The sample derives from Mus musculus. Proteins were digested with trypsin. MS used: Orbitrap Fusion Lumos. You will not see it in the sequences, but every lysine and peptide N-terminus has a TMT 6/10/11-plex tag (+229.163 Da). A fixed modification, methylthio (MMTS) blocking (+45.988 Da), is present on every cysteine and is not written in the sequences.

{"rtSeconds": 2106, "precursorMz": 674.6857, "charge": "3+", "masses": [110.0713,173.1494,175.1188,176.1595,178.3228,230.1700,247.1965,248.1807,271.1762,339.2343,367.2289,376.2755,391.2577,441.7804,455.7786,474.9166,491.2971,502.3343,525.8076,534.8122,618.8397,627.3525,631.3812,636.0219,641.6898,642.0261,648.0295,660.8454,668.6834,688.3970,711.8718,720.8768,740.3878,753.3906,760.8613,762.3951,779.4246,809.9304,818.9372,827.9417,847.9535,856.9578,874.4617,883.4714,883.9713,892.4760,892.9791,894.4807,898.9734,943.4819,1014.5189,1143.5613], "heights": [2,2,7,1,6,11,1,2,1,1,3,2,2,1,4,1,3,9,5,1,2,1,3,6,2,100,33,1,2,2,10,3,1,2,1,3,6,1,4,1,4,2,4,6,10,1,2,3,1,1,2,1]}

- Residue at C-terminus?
  Arginine (R).

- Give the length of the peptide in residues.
  Length: 14 residues.

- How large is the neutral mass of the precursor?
  Computed: 2021.035 Da. Method: (m/z − 1.00728) × 3.

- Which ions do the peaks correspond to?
  110.07 = imm H; 175.12 = y1; 230.17 = whole tag; 271.18 = y2-17; 339.23 = a1; 367.23 = b1; 391.26 = b3^2; 455.78 = b4^2; 491.30 = b5^2; 502.33 = y4; 525.81 = b6-98^2; 618.84 = b8-98^2; 642.03 = parent-98^3; 668.68 = parent-18^3; 688.40 = y6; 711.87 = b10-98^2; 760.86 = b10^2; 762.40 = b11-98^2; 779.42 = y13-98^2; 818.94 = b12-98^2; 874.46 = y8; 943.48 = y9-98; 1014.52 = y10-98; 1143.56 = y11-98

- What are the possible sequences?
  {"HGKEAS(ph)GEADTLLR": "99%"}

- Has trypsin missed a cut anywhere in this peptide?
  1, on the C-terminal side of K3.